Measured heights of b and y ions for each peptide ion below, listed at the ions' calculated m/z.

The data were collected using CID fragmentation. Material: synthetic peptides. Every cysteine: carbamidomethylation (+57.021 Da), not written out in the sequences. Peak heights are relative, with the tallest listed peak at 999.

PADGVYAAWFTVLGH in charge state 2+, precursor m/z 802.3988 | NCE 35
mass:284.124 | int:150 | ion:b3,
mass:326.182 | int:80 | ion:y3,
mass:341.146 | int:80 | ion:b4,
mass:425.251 | int:50 | ion:y4,
mass:440.214 | int:210 | ion:b5,
mass:526.298 | int:130 | ion:y5,
mass:603.277 | int:160 | ion:b6,
mass:673.367 | int:290 | ion:y6,
mass:674.314 | int:210 | ion:b7,
mass:718.354 | int:30 | ion:y13++,
mass:745.352 | int:200 | ion:b8,
mass:753.872 | int:20 | ion:y14++,
mass:859.446 | int:460 | ion:y7,
mass:930.483 | int:450 | ion:y8,
mass:931.431 | int:300 | ion:b9,
mass:1001.520 | int:500 | ion:y9,
mass:1078.499 | int:90 | ion:b10,
mass:1164.584 | int:999 | ion:y10,
mass:1179.547 | int:40 | ion:b11,
mass:1263.652 | int:50 | ion:y11,
mass:1278.615 | int:30 | ion:b12,
mass:1320.674 | int:70 | ion:y12,
mass:1391.699 | int:50 | ion:b13,
mass:1435.700 | int:110 | ion:y13,
mass:1448.721 | int:50 | ion:b14,
mass:1506.738 | int:20 | ion:y14

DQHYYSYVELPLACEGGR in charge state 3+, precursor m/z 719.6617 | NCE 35
mass:232.140 | int:10 | ion:y2,
mass:289.162 | int:30 | ion:y3,
mass:418.204 | int:40 | ion:y4,
mass:430.208 | int:360 | ion:y8++,
mass:479.190 | int:10 | ion:b7++,
mass:486.750 | int:130 | ion:y9++,
mass:528.725 | int:60 | ion:b8++,
mass:544.215 | int:10 | ion:b4,
mass:551.271 | int:30 | ion:y10++,
mass:578.235 | int:210 | ion:y5,
mass:593.246 | int:250 | ion:b9++,
mass:600.806 | int:20 | ion:y11++,
mass:649.272 | int:689 | ion:y6,
mass:682.337 | int:30 | ion:y12++,
mass:698.314 | int:130 | ion:b11++,
mass:707.278 | int:70 | ion:b5,
mass:754.856 | int:90 | ion:b12++,
mass:762.356 | int:60 | ion:y7,
mass:790.375 | int:180 | ion:b13++,
mass:794.310 | int:10 | ion:b6,
mass:807.385 | int:10 | ion:y14++,
mass:859.409 | int:999 | ion:y8,
mass:870.390 | int:80 | ion:b14++,
mass:934.912 | int:50 | ion:b15++,
mass:957.374 | int:40 | ion:b7,
mass:963.422 | int:260 | ion:b16++,
mass:972.493 | int:70 | ion:y9,
mass:991.933 | int:40 | ion:b17++,
mass:1056.442 | int:40 | ion:b8,
mass:1101.536 | int:40 | ion:y10,
mass:1185.485 | int:160 | ion:b9,
mass:1298.569 | int:190 | ion:b10

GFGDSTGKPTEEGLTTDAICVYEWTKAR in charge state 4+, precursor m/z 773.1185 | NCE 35
mass:377.146 | int:40 | ion:b4,
mass:464.178 | int:10 | ion:b5,
mass:565.225 | int:20 | ion:b6,
mass:571.947 | int:20 | ion:y14+++,
mass:603.767 | int:70 | ion:b12++,
mass:606.795 | int:20 | ion:y9++,
mass:609.642 | int:20 | ion:y15+++,
mass:622.247 | int:10 | ion:b7,
mass:628.649 | int:20 | ion:y16+++,
mass:632.278 | int:50 | ion:b13++,
mass:661.378 | int:20 | ion:y5,
mass:663.337 | int:50 | ion:y10++,
mass:671.663 | int:20 | ion:y17+++,
mass:688.820 | int:80 | ion:b14++,
mass:698.856 | int:70 | ion:y11++,
mass:714.677 | int:10 | ion:y18+++,
mass:739.344 | int:60 | ion:b15++,
mass:750.342 | int:80 | ion:b8,
mass:756.369 | int:170 | ion:y12++,
mass:780.711 | int:20 | ion:y20+++,
mass:789.868 | int:20 | ion:b16++,
mass:806.893 | int:330 | ion:y13++,
mass:823.409 | int:30 | ion:y21+++,
mass:842.416 | int:70 | ion:y22+++,
mass:847.394 | int:20 | ion:b9,
mass:857.417 | int:589 | ion:y14++,
mass:876.099 | int:160 | ion:y23+++,
mass:882.900 | int:10 | ion:b18++,
mass:905.109 | int:230 | ion:y24+++,
mass:913.959 | int:60 | ion:y15++,
mass:939.442 | int:10 | ion:b19++,
mass:942.470 | int:260 | ion:y16++,
mass:943.452 | int:260 | ion:y25+++,
mass:948.442 | int:20 | ion:b10,
mass:953.484 | int:20 | ion:y7,
mass:962.459 | int:999 | ion:y26+++,
mass:972.452 | int:10 | ion:b27+++,
mass:1006.991 | int:70 | ion:y17++,
mass:1011.482 | int:20 | ion:y27+++,
mass:1052.552 | int:10 | ion:y8,
mass:1071.512 | int:20 | ion:y18++,
mass:1077.485 | int:20 | ion:b11,
mass:1170.562 | int:60 | ion:y20++,
mass:1206.527 | int:10 | ion:b12,
mass:1263.549 | int:10 | ion:b13

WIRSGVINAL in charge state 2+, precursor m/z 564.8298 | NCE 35
mass:203.139 | int:40 | ion:y2,
mass:300.171 | int:60 | ion:b2,
mass:317.182 | int:80 | ion:y3,
mass:406.742 | int:30 | ion:b7++,
mass:430.266 | int:100 | ion:y4,
mass:456.272 | int:130 | ion:b3,
mass:463.764 | int:150 | ion:b8++,
mass:471.790 | int:10 | ion:y9++,
mass:499.283 | int:999 | ion:b9++,
mass:529.334 | int:20 | ion:y5,
mass:543.304 | int:40 | ion:b4,
mass:600.325 | int:20 | ion:b5,
mass:673.388 | int:60 | ion:y7,
mass:699.394 | int:280 | ion:b6,
mass:812.478 | int:440 | ion:b7,
mass:829.489 | int:160 | ion:y8,
mass:926.521 | int:180 | ion:b8,
mass:942.573 | int:10 | ion:y9,
mass:997.558 | int:60 | ion:b9

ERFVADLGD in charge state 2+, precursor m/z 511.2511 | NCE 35
mass:191.066 | int:363 | ion:y2,
mass:286.151 | int:79 | ion:b2,
mass:304.150 | int:182 | ion:y3,
mass:416.222 | int:204 | ion:b7++,
mass:419.177 | int:216 | ion:y4,
mass:433.219 | int:125 | ion:b3,
mass:444.732 | int:999 | ion:b8++,
mass:446.730 | int:68 | ion:y8++,
mass:490.214 | int:488 | ion:y5,
mass:532.288 | int:193 | ion:b4,
mass:589.283 | int:34 | ion:y6,
mass:603.325 | int:272 | ion:b5,
mass:718.352 | int:318 | ion:b6,
mass:736.351 | int:68 | ion:y7,
mass:831.436 | int:795 | ion:b7,
mass:888.457 | int:238 | ion:b8,
mass:892.452 | int:45 | ion:y8

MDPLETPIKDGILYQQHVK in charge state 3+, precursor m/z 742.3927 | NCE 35
mass:401.714 | int:71 | ion:y6++,
mass:458.256 | int:214 | ion:y7++,
mass:511.299 | int:71 | ion:y4,
mass:543.309 | int:71 | ion:y9++,
mass:570.784 | int:143 | ion:b10++,
mass:586.254 | int:143 | ion:b5,
mass:639.357 | int:214 | ion:y5,
mass:655.837 | int:214 | ion:b12++,
mass:687.302 | int:214 | ion:b6,
mass:712.379 | int:71 | ion:b13++,
mass:769.938 | int:285 | ion:y13++,
mass:802.421 | int:500 | ion:y6,
mass:820.462 | int:428 | ion:y14++,
mass:884.983 | int:856 | ion:y15++,
mass:915.505 | int:357 | ion:y7,
mass:941.525 | int:285 | ion:y16++,
mass:990.052 | int:856 | ion:y17++,
mass:990.498 | int:999 | ion:b17++,
mass:1040.033 | int:500 | ion:b18++,
mass:1047.565 | int:214 | ion:y18++,
mass:1310.666 | int:143 | ion:b12

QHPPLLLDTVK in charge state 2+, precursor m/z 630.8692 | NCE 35
mass:266.125 | int:80 | ion:b2,
mass:347.229 | int:60 | ion:y3,
mass:462.256 | int:20 | ion:y4,
mass:498.310 | int:470 | ion:y9++,
mass:557.816 | int:10 | ion:b10++,
mass:566.840 | int:20 | ion:y10++,
mass:575.340 | int:30 | ion:y5,
mass:688.424 | int:20 | ion:y6,
mass:898.561 | int:100 | ion:y8,
mass:914.509 | int:20 | ion:b8,
mass:995.614 | int:999 | ion:y9

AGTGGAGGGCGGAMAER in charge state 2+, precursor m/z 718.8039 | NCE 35
mass:287.135 | int:10 | ion:b4,
mass:304.162 | int:120 | ion:y2,
mass:344.156 | int:30 | ion:b5,
mass:375.199 | int:230 | ion:y3,
mass:415.194 | int:60 | ion:b6,
mass:426.179 | int:10 | ion:y8++,
mass:454.689 | int:190 | ion:y9++,
mass:472.215 | int:20 | ion:b7,
mass:483.200 | int:20 | ion:y10++,
mass:506.239 | int:230 | ion:y4,
mass:511.711 | int:180 | ion:y11++,
mass:529.237 | int:30 | ion:b8,
mass:547.229 | int:40 | ion:y12++,
mass:575.740 | int:110 | ion:y13++,
mass:577.276 | int:110 | ion:y5,
mass:586.258 | int:40 | ion:b9,
mass:604.251 | int:400 | ion:y14++,
mass:634.298 | int:120 | ion:y6,
mass:654.775 | int:390 | ion:y15++,
mass:683.285 | int:150 | ion:y16++,
mass:691.319 | int:460 | ion:y7,
mass:746.289 | int:30 | ion:b10,
mass:803.310 | int:20 | ion:b11,
mass:851.350 | int:180 | ion:y8,
mass:860.332 | int:10 | ion:b12,
mass:908.371 | int:350 | ion:y9,
mass:931.369 | int:50 | ion:b13,
mass:965.393 | int:410 | ion:y10,
mass:1022.414 | int:999 | ion:y11,
mass:1062.409 | int:100 | ion:b14,
mass:1093.451 | int:160 | ion:y12,
mass:1133.446 | int:50 | ion:b15,
mass:1150.473 | int:130 | ion:y13,
mass:1207.494 | int:40 | ion:y14,
mass:1262.489 | int:110 | ion:b16,
mass:1308.542 | int:10 | ion:y15

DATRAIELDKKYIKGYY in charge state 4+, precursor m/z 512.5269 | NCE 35
mass:182.081 | int:30 | ion:y1,
mass:187.071 | int:20 | ion:b2,
mass:354.871 | int:70 | ion:y8+++,
mass:403.708 | int:30 | ion:y6++,
mass:430.908 | int:60 | ion:y10+++,
mass:444.220 | int:30 | ion:b4,
mass:467.755 | int:50 | ion:y7++,
mass:468.921 | int:10 | ion:b12+++,
mass:473.922 | int:20 | ion:y11+++,
mass:493.251 | int:40 | ion:b9++,
mass:530.261 | int:10 | ion:y4,
mass:531.803 | int:90 | ion:y8++,
mass:587.330 | int:30 | ion:y14+++,
mass:589.316 | int:20 | ion:y9++,
mass:621.346 | int:999 | ion:b11++,
mass:622.676 | int:90 | ion:b16+++,
mass:628.341 | int:70 | ion:b6,
mass:643.345 | int:20 | ion:y5,
mass:644.691 | int:60 | ion:y16+++,
mass:645.858 | int:80 | ion:y10++,
mass:702.878 | int:20 | ion:b12++,
mass:710.380 | int:260 | ion:y11++,
mass:757.384 | int:30 | ion:b7,
mass:806.408 | int:20 | ion:y6,
mass:985.495 | int:20 | ion:b9

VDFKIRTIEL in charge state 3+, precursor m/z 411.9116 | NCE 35
mass:132.102 | int:70 | ion:y1,
mass:215.103 | int:90 | ion:b2,
mass:362.171 | int:40 | ion:b3,
mass:372.734 | int:20 | ion:y6++,
mass:374.229 | int:20 | ion:y3,
mass:380.229 | int:50 | ion:b6++,
mass:436.782 | int:20 | ion:y7++,
mass:487.295 | int:110 | ion:b8++,
mass:510.316 | int:310 | ion:y8++,
mass:551.816 | int:999 | ion:b9++,
mass:567.830 | int:519 | ion:y9++

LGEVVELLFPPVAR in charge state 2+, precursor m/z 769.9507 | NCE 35
mass:246.156 | int:20 | ion:y2,
mass:399.224 | int:10 | ion:b4,
mass:442.277 | int:20 | ion:y4,
mass:498.292 | int:20 | ion:b5,
mass:539.330 | int:999 | ion:y5,
mass:627.335 | int:40 | ion:b6,
mass:686.398 | int:619 | ion:y6,
mass:740.419 | int:150 | ion:b7,
mass:799.482 | int:200 | ion:y7,
mass:853.503 | int:370 | ion:b8,
mass:912.567 | int:90 | ion:y8,
mass:1000.571 | int:639 | ion:b9,
mass:1041.609 | int:90 | ion:y9,
mass:1097.624 | int:10 | ion:b10,
mass:1140.678 | int:40 | ion:y10,
mass:1293.745 | int:30 | ion:b12

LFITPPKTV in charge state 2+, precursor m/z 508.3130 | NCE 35
mass:219.134 | int:30 | ion:y2,
mass:261.160 | int:749 | ion:b2,
mass:271.171 | int:40 | ion:y5++,
mass:374.244 | int:330 | ion:b3,
mass:378.237 | int:150 | ion:y7++,
mass:444.282 | int:30 | ion:y4,
mass:449.773 | int:140 | ion:b8++,
mass:451.771 | int:40 | ion:y8++,
mass:475.292 | int:500 | ion:b4,
mass:541.334 | int:999 | ion:y5,
mass:572.344 | int:10 | ion:b5,
mass:642.382 | int:849 | ion:y6,
mass:755.466 | int:809 | ion:y7,
mass:797.492 | int:50 | ion:b7,
mass:898.540 | int:70 | ion:b8,
mass:902.535 | int:20 | ion:y8